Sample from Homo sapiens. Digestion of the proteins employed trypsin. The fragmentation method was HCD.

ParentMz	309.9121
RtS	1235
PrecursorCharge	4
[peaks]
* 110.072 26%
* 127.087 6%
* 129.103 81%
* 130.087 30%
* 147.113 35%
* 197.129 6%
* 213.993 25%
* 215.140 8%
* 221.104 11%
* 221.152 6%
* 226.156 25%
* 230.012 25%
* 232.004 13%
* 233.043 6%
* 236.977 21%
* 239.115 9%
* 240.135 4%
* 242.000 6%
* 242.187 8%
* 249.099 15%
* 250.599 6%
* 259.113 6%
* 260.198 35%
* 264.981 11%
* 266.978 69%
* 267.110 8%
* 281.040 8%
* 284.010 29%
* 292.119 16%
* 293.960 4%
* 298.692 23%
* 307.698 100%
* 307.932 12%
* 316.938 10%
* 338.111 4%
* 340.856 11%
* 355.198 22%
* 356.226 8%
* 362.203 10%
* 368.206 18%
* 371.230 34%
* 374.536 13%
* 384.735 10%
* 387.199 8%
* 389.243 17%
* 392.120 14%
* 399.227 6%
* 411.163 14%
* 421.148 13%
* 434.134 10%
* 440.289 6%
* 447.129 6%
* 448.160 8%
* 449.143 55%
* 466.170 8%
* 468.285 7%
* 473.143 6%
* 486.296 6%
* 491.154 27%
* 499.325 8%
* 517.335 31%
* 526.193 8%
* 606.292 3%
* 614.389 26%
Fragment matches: 147.113 y1 +K, 260.198 y2 +I, 389.243 y3 +E, 517.335 y4 +K, 614.389 y5 +P, 307.698 y5++, 356.226 y6++ +P, 384.735 y7++ +G, 340.856 y9+++ +HD, 374.536 y10+++ +T, 526.193 b5, 129.103 y1-H2O, 130.087 y1-NH3, 242.187 y2-H2O, 371.230 y3-H2O, 499.325 y4-H2O, 298.692 y5-H2O++, 355.198 int. PKE, 411.163 int. THDG, 468.285 int. PKEI, 110.072 H immonium
Best match: DTHDGPPKEIK
Conf.: 99%
Other contenders: n/a
Formula: C53H85N15O19
Cleavages seen: 9 of 10
Source protein: Coiled-coil domain-containing protein 83 (CCDC83, Q8IWF9)
Organism: Homo sapiens
Order not shown by the fragments: H3-D4